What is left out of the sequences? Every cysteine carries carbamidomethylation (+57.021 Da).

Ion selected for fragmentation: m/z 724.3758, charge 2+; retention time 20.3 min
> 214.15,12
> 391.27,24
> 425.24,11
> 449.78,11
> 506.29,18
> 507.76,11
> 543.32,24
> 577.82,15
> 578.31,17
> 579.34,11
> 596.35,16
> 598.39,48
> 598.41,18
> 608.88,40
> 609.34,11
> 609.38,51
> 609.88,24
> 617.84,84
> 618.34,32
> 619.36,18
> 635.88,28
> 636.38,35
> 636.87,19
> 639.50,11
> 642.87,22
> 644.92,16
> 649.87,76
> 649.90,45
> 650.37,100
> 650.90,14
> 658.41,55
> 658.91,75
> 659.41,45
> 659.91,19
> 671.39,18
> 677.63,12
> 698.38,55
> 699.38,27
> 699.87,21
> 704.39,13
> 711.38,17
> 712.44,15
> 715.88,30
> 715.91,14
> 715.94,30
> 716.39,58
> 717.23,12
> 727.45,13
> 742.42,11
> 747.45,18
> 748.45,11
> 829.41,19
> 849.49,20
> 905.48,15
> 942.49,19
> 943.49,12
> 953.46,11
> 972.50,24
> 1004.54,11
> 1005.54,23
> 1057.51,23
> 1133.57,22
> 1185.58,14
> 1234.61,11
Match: NVTEQEKIDKLM (confident, 99%)
PTMs: none
Chemical formula: C61H106N16O22S
Theoretical neutral mass: 1446.7388 Da
Matched intensity: 22%
Protein: Alpha-enolase (ENO1, P06733)
Protein's organism: Homo sapiens
Neutral mass: 1446.737 Da
Specificity: one end was not made by the enzyme
Annotation: {"214.15": "b2", "391.27": "y3", "506.29": "y4", "617.84": "y10^2", "649.87": "b11^2", "747.45": "y6", "829.41": "b7", "942.49": "b8", "943.49": "b8 13C", "1004.54": "y8", "1057.51": "b9", "1133.57": "y9", "1185.58": "b10", "1234.61": "y10"}

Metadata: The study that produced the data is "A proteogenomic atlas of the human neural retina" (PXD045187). Taxonomy: Homo sapiens. Sample conditions: material: neural retina; clinical group: healthy (no visual impairment). The protein sample was treated with chymotrypsin for digestion. The spectra were recorded on timsTOF Pro 2. The fragment scans are low resolution (about ±0.5 m/z).